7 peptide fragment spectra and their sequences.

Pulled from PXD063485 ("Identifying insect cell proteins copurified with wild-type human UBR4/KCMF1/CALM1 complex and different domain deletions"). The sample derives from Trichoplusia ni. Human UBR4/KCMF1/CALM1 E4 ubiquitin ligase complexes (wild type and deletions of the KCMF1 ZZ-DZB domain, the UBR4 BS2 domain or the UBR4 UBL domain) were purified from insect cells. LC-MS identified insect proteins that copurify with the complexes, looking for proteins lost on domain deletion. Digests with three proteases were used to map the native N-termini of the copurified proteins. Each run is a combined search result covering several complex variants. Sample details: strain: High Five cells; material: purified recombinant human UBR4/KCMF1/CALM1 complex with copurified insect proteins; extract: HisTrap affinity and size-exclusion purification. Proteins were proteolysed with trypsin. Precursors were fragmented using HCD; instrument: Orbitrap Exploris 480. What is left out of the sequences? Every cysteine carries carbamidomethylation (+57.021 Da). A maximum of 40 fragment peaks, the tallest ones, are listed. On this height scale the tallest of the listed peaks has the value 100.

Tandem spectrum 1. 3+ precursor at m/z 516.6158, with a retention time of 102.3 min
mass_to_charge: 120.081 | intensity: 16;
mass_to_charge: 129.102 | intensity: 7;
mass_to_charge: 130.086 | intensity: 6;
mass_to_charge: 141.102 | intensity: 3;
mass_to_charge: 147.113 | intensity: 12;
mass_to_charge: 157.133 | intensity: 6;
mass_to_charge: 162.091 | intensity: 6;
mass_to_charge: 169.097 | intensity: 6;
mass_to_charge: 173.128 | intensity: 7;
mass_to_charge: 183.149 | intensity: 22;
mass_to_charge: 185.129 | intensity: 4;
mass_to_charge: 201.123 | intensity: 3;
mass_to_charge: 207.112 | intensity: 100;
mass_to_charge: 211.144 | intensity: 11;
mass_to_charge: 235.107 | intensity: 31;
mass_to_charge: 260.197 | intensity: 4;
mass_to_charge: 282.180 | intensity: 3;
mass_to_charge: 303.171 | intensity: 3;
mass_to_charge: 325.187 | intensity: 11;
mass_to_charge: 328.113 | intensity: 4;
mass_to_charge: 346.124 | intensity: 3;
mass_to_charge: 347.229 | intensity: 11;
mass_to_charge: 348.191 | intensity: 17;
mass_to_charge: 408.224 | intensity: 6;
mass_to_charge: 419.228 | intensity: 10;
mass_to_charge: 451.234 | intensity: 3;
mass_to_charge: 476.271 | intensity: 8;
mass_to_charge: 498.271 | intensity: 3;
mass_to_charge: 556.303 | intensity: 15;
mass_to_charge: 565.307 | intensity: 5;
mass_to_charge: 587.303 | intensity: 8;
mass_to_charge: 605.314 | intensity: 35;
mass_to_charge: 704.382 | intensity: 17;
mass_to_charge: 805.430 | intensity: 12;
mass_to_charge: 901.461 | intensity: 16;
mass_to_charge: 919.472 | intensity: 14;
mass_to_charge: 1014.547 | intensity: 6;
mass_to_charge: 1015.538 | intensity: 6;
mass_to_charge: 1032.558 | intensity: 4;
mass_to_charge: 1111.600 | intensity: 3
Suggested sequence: SFLAPLNTVEESLK
Chance of being right: 99%
Share of listed intensity explained: 97%
Taxon: Trichoplusia ni
Assigned peaks:
Imm-F 120.081
y1-H2O 129.102
y1-NH3 130.086
int AP-CO 141.102
y1 147.113
int LA-CO 157.133
int AP 169.097
int TV-CO 173.128
int PL-CO 183.149
int LA 185.129
int TV 201.123
a2 207.112
int PL 211.144
b2 235.107
y2 260.197
int LAP 282.180
int PLN 325.187
int EES-H2O 328.113
int EES 346.124
y3 347.229
b3 348.191
b4 419.228
y8-H2O++ 451.234
y4 476.271
b5-H2O 498.271
y10-H2O++ 556.303
y10++ 565.307
y5-H2O 587.303
y5 605.314
y6 704.382
y7 805.430
y8-H2O 901.461
y8 919.472
y9-H2O 1014.547
y9-NH3 1015.538
y9 1032.558
y10-H2O 1111.600

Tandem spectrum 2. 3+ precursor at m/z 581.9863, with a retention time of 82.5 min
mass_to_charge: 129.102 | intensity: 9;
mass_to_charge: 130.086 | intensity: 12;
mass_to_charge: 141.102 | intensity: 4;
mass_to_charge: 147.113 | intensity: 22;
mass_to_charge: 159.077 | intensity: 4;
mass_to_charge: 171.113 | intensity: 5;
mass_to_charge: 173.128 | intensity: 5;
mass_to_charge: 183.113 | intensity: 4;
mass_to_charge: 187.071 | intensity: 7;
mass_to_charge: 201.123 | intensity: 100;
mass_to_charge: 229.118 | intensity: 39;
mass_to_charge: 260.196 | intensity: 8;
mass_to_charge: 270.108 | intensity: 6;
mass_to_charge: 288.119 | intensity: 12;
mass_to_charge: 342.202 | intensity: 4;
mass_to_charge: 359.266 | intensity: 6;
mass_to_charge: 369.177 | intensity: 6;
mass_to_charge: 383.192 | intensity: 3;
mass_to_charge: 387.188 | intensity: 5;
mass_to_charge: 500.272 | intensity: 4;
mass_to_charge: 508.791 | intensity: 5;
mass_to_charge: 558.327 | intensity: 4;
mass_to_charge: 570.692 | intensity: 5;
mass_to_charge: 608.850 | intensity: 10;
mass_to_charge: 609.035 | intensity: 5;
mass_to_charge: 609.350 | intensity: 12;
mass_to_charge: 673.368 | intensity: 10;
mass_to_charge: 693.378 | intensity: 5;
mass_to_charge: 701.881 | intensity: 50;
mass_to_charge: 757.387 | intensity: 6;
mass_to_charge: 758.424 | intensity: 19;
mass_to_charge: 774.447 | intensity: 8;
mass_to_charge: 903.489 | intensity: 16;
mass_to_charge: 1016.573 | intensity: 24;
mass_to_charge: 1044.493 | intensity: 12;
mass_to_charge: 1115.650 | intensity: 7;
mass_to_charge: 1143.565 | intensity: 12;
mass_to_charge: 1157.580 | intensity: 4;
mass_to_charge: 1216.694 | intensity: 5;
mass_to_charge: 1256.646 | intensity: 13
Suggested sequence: DLIGETVIESRGDVIK
Chance of being right: 99%
Share of listed intensity explained: 83%
Taxon: Trichoplusia ni
Assigned peaks:
y1-H2O 129.102
y1-NH3 130.086
y1 147.113
int GE-CO 159.077
int IG 171.113
int GE 187.071
a2 201.123
b2 229.118
y2 260.196
int GET-H2O 270.108
int GET 288.119
b3 342.202
y3 359.266
int GETV 387.188
y9-NH3++ 500.272
y9++ 508.791
y10++ 558.327
y11++ 608.850
y11++ M+1 609.350
y12++ 673.368
y13++ 701.881
y14++ 758.424
y7 774.447
y8 903.489
y9 1016.573
y10 1115.650
y11 1216.694

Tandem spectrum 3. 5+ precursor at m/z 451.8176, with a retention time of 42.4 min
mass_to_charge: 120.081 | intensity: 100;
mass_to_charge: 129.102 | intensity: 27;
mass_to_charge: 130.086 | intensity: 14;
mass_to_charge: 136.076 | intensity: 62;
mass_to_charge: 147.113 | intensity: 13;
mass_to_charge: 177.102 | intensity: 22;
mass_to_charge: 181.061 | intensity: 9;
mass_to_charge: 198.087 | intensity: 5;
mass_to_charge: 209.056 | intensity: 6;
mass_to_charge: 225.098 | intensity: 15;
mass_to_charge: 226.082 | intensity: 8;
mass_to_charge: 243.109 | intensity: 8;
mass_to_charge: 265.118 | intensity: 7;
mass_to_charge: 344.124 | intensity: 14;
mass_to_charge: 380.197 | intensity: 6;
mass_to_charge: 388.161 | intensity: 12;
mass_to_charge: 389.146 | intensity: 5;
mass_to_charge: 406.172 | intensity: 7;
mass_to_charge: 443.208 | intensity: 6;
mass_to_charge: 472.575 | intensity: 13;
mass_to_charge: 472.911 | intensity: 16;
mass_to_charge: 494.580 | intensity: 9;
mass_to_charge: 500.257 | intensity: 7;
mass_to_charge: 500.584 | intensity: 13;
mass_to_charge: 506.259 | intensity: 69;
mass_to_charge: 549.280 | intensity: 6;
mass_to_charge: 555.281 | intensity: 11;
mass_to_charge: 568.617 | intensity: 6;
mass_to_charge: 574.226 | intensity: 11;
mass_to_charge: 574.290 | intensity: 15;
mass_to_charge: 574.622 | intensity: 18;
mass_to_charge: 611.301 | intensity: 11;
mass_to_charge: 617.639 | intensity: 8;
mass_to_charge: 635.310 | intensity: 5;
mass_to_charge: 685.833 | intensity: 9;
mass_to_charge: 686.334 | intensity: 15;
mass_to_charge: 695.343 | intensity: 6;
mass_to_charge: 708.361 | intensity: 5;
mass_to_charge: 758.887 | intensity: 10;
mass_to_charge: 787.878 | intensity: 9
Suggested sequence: QNYEGFTTRVSAHDRTMNK
Chance of being right: 90%
Share of listed intensity explained: 71%
Taxon: Trichoplusia ni
Assigned peaks:
Imm-F 120.081
y1-H2O 129.102
y1-NH3 130.086
Imm-Y 136.076
y1 147.113
b2-H2O 225.098
b2-NH3 226.082
b2 243.109
b3-H2O 388.161
b3-NH3 389.146
b3 406.172
y12+++ 472.575
y12+++ M+1 472.911
y13+++ 506.259
y14+++ 555.281
b5-H2O 574.226
y15+++ 574.290
y15+++ M+1 574.622
y12++ 708.361
y13++ 758.887

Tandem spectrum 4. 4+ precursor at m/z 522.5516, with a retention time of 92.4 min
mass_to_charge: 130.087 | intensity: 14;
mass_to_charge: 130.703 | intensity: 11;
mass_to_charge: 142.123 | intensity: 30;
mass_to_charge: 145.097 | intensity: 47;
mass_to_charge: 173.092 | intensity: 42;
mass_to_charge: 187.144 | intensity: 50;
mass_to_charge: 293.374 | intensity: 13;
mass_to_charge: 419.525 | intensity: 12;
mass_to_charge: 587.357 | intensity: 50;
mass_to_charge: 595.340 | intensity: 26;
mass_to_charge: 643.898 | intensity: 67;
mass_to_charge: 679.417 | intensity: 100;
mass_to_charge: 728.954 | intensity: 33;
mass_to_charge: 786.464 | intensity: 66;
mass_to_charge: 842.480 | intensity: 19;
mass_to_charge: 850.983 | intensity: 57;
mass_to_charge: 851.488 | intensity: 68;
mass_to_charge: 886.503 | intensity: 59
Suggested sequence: LTTAEDVALSLVLRRNSTK
Chance of being right: 90%
Share of listed intensity explained: 88%
Taxon: Trichoplusia ni
Assigned peaks:
y1-NH3 130.087
int TA-CO 145.097
int TA 173.092
a2 187.144
y10++ 587.357
y11++ 643.898
y12++ 679.417
y13++ 728.954
y14++ 786.464
y15-NH3++ 842.480
y15++ 850.983
y15++ M+1 851.488
y16++ 886.503

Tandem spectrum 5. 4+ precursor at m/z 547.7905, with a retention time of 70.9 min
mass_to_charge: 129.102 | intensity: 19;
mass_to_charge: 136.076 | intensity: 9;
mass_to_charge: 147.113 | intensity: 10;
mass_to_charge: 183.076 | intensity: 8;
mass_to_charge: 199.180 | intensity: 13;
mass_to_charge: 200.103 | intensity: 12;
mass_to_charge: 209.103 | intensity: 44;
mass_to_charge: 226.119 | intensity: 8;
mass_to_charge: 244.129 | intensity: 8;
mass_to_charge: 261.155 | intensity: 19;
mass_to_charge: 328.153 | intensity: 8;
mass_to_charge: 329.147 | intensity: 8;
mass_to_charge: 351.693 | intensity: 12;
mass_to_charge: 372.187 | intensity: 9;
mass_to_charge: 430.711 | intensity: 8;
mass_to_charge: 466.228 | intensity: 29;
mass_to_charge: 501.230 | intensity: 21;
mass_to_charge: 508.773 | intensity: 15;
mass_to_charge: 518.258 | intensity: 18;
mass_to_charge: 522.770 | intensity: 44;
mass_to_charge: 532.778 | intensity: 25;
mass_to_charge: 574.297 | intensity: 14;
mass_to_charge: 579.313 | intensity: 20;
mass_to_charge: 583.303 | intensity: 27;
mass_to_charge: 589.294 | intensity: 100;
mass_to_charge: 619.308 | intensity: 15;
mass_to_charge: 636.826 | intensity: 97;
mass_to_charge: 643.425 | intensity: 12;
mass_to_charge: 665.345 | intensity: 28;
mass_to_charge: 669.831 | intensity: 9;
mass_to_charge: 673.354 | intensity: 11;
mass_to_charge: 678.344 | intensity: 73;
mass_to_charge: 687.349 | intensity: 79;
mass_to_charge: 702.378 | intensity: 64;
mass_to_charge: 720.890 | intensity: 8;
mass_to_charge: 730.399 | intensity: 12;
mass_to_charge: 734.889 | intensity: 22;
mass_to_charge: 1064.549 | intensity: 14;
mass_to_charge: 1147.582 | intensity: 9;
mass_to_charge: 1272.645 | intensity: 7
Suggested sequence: AHHEQTRAILDTLLAQENK
Chance of being right: 99%
Share of listed intensity explained: 76%
Taxon: Trichoplusia ni
Assigned peaks:
y1-H2O 129.102
y1 147.113
int AQ 200.103
b2 209.103
y2-NH3 244.129
y2 261.155
b3-H2O 328.153
int AQE 329.147
y6++ 351.693
y3-H2O 372.187
b7++ 430.711
b8++ 466.228
y4-NH3 501.230
y4 518.258
b9++ 522.770
b10++ 579.313
y5 589.294
b11++ 636.826
b12-H2O++ 678.344
b12++ 687.349
y6 702.378
b13-H2O++ 734.889
b11 1272.645

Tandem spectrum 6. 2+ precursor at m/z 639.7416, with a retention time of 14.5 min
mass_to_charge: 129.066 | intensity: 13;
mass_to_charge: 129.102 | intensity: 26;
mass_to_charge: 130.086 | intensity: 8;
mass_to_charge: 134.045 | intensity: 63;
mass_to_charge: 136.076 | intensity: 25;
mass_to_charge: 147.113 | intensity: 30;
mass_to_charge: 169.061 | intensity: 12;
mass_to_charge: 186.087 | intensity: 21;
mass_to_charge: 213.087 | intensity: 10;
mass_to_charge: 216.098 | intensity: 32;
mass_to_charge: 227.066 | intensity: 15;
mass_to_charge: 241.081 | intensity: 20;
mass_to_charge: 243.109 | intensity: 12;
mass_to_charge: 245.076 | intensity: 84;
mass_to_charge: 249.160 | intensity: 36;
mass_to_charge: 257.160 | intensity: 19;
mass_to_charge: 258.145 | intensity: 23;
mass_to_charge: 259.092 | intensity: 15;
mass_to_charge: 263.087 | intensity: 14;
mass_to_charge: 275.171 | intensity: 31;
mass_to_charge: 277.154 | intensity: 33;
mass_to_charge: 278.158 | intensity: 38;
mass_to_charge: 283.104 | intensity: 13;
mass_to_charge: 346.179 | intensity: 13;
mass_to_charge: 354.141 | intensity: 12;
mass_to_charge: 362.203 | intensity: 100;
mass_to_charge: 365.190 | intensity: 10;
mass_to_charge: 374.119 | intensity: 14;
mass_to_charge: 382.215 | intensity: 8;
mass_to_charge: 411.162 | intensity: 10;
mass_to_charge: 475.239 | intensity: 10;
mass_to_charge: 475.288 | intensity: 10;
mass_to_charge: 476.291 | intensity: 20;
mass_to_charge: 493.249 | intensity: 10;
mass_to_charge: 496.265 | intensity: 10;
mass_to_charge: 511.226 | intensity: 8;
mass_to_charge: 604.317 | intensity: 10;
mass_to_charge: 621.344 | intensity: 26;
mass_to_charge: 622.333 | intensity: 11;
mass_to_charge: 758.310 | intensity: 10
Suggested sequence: GQGGGATNDEEED
Chance of being right: 90%
Share of listed intensity explained: 30%
Taxon: Trichoplusia ni
Assigned peaks:
y1 134.045
b2-NH3 169.061
b2 186.087
b3 243.109
y2-H2O 245.076
y2 263.087
b4-NH3 283.104
y3-H2O 374.119
b6-NH3 411.162
b7-H2O 511.226
b9 758.310

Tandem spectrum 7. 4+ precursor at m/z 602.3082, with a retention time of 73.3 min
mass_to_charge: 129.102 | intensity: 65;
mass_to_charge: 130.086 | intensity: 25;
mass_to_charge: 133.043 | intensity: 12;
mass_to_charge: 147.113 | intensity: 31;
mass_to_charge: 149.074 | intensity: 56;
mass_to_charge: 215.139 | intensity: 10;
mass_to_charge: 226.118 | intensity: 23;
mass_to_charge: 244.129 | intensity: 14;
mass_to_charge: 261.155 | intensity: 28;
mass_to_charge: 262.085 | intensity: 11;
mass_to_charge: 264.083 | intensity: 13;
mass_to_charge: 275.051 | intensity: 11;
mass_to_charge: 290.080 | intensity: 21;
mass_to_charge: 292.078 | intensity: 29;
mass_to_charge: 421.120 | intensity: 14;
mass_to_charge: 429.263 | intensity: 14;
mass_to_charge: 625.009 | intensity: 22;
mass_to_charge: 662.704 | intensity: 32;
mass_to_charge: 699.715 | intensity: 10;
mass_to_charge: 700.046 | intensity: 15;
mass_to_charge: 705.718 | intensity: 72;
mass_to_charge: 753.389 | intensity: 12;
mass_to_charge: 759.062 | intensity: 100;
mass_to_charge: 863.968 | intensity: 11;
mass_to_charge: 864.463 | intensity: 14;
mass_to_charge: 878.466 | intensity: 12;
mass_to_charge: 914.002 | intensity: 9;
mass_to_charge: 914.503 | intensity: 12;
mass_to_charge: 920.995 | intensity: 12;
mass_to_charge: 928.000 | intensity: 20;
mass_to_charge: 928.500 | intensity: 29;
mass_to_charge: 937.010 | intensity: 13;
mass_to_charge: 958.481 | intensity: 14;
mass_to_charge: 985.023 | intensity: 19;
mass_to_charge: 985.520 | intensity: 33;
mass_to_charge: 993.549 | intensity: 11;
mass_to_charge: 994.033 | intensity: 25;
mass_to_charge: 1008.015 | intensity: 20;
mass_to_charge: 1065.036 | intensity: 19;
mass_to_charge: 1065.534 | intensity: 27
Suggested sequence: MCEIITRDVTNSELREVVNK
Chance of being right: 90%
Share of listed intensity explained: 62%
Taxon: Trichoplusia ni
Assigned peaks:
y1-H2O 129.102
y1-NH3 130.086
Imm-C(cam) 133.043
y1 147.113
int IT 215.139
y2-NH3 244.129
y2 261.155
int CE-CO 262.085
a2 264.083
int CE 290.080
b2 292.078
b3 421.120
y7++ 429.263
y16+++ 625.009
y17+++ 662.704
y18+++ 705.718
y19+++ 759.062
y16-H2O++ 928.000
y16-NH3++ 928.500
y16++ 937.010
y17++ 993.549